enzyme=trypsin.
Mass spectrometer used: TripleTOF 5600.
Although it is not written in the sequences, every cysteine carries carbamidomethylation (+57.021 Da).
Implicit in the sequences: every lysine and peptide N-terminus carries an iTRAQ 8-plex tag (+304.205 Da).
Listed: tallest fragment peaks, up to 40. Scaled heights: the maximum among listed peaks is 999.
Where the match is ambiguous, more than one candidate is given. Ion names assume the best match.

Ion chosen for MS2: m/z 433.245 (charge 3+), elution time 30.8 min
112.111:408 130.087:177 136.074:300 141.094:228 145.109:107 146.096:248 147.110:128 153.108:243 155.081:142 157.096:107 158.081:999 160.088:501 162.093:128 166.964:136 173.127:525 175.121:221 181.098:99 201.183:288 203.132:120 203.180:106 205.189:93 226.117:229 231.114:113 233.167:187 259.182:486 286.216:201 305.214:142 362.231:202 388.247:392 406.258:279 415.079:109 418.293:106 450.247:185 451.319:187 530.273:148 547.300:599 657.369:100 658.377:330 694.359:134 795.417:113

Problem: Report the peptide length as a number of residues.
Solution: It has 8 residues.

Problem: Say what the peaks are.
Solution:
- 175.121: y1 +R
- 450.247: y3 +QF
- 547.300: y4 +P
- 694.359: y5 +F
- 795.417: y6 +T
- 406.258: b1 +T
- 530.273: y4-NH3
- 305.214: cleaved tag

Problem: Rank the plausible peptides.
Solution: TPTFPQFR
Confidence in the match: almost certain, 99%

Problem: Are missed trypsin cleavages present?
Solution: No, none.

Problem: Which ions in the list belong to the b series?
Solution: b1.